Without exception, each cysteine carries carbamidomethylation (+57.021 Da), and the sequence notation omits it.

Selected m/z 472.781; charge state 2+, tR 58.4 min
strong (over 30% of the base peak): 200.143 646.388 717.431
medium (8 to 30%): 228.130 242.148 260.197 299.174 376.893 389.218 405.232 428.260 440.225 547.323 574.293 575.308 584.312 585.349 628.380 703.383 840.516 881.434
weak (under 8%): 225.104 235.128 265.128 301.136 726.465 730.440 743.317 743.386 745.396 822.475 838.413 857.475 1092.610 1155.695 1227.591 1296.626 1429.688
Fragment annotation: 200.143 (a2), 260.197 (y2), 299.174 (b3), 547.323 (y4), 584.312 (b5), 628.380 (y5-H2O), 646.388 (y5), 717.431 (y6)
Interpretation: NLAVWTIK, very strong
PTMs: none; Matched intensity: 50%; Organism: Oncorhynchus mykiss; Neutral mass: 943.547 Da; Residues whose order the peaks leave open: N1-L2, I7-K8

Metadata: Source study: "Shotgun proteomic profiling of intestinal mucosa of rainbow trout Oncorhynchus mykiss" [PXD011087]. Organism(s): Oncorhynchus mykiss. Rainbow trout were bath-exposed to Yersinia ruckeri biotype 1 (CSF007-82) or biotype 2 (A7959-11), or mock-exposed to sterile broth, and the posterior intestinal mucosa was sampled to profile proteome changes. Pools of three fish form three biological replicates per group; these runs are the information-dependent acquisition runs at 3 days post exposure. Protease: trypsin. Spectrometer: TripleTOF 5600.